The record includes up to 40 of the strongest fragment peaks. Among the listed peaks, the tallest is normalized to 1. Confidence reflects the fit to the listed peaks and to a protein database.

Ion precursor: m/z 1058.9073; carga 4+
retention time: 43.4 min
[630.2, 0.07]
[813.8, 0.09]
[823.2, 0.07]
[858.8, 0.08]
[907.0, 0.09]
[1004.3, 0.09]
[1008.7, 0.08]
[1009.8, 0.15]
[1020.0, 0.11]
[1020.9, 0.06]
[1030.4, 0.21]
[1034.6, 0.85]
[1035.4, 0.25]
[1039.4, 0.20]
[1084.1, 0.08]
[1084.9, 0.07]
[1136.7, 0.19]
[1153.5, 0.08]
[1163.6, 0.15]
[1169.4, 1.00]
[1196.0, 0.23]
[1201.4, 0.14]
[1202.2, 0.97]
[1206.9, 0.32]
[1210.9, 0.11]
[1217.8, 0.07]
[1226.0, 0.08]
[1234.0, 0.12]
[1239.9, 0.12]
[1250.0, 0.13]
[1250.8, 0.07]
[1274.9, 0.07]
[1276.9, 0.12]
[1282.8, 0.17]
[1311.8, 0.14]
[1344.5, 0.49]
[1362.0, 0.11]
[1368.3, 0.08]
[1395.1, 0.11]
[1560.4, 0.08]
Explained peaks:
mz,ion
1344.5,y11+
813.8,y13++
907.0,y15++
1201.4,y20++
1274.9,y21++
1239.9,y31+++
1282.8,y32+++
630.2,b6+
1153.5,b20++
1210.9,b21++
1560.4,b27++
1226.0,y21-H3PO4++
1395.1,y23-H2O++
1206.9,y31-H3PO4+++
1169.4,y30-H3PO4+++ or y29+++
1362.0,b24++ or y35-H2O+++
1034.6,prec-H3PO4++++
Match: MAGQEIPEEGREVEEFSEEEDADDS[Phospho]DDSEAEKQS[Phospho]QK
P(correct): 30%
Not ruled out: MAGQEIPEEGREVEEFSEEEDADDSDDS[Phospho]EAEKQS[Phospho]QK (25%); MAGQEIPEEGREVEEFSEEEDADDS[Phospho]DDS[Phospho]EAEKQSQK (25%)
The site of the modification is ambiguous.
Observed mass: 4231.600 Da

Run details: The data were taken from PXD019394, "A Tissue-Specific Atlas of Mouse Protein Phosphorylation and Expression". Derived from Mus musculus. The proteins underwent trypsin digestion. Instrument and fragmentation method: LTQ Orbitrap, CID. Low-resolution MS/MS; allow 0.5 m/z on fragment masses.